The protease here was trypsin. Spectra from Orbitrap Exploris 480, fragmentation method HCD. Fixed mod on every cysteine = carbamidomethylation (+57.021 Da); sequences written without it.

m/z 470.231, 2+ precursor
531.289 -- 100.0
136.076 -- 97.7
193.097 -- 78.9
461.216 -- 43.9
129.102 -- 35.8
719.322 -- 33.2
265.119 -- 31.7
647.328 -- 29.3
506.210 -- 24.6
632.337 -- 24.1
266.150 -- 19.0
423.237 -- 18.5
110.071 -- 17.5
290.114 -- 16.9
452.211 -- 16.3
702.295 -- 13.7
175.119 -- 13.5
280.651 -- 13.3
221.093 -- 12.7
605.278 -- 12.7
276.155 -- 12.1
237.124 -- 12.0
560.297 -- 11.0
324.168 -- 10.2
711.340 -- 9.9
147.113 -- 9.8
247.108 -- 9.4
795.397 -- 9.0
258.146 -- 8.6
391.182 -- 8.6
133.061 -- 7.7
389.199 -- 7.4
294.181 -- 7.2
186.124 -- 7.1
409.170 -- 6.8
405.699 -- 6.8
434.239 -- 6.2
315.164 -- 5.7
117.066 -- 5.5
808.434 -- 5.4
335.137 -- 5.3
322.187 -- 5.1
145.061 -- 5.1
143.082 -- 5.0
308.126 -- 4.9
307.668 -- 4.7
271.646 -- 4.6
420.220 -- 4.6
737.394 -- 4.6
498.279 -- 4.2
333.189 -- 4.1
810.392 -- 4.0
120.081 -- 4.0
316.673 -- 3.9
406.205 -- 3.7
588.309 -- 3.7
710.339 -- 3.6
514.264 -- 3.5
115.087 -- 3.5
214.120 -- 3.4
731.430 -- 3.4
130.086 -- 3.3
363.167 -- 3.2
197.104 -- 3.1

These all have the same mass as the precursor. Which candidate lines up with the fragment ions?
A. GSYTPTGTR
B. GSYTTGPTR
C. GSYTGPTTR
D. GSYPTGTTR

Candidate A.

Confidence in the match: high, 99%
Interpreted peaks:
mz,ion
117.066,a2
136.076,imm Y
145.061,b2
175.119,y1
237.124,internal YT-CO
247.108,internal YT-H2O
265.119,internal YT
266.150,y5²⁺
290.114,b3-H2O
307.668,y6-H2O²⁺
308.126,b3
316.673,y6²⁺
333.189,y3
389.199,y7-H2O²⁺
409.170,b4
434.239,y4
514.264,y5-NH3
531.289,y5
632.337,y6
795.397,y7